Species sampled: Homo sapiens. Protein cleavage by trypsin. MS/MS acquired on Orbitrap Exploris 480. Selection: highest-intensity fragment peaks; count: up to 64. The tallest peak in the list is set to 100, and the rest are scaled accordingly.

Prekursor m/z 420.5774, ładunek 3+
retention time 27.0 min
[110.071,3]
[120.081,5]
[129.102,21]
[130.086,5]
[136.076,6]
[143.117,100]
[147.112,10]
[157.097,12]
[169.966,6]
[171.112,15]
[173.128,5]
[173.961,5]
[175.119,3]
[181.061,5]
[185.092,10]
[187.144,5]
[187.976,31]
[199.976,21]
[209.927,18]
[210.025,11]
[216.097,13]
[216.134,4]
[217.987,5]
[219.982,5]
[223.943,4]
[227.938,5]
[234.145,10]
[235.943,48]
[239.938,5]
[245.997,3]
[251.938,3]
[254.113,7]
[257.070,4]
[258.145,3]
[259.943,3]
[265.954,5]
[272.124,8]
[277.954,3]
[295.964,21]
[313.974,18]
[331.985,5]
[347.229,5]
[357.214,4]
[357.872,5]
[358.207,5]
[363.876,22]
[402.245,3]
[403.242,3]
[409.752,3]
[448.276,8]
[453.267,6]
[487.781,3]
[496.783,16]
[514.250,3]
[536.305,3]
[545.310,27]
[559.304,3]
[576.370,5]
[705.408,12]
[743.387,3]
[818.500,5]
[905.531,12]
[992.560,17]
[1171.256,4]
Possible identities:
1. GLPSSIEKTISK - high
Mods: none; Chemical formula: C55H98N14O19; Calculated mass: 1258.7133 Da; Cleavages seen: 10 of 11; Protein match: Immunoglobulin heavy constant gamma 4 (IGHG4, P01861); Residues: 207-218; Taxon: Homo sapiens; Precursor neutral mass: 1258.710 Da; Stretches of unproven order: G1-L2
Interpreted peaks:
y1: 147.112
y2: 234.145
y3: 347.229
y4: 448.276
y5: 576.370
y6: 705.408
y7: 818.500
y7++: 409.752
y8: 905.531
y8++: 453.267
y9: 992.560
y9++: 496.783
y10++: 545.310
y10+++: 363.876
b2: 171.112
y1-H2O: 129.102
y1-NH3: 130.086
y2-H2O: 216.134
y9-H2O++: 487.781
y10-H2O++: 536.305
a2: 143.117
int PS-CO: 157.097
int PS: 185.092
int PSS-H2O: 254.113
int EK: 258.145
int PSS: 272.124
int PSSIE: 514.250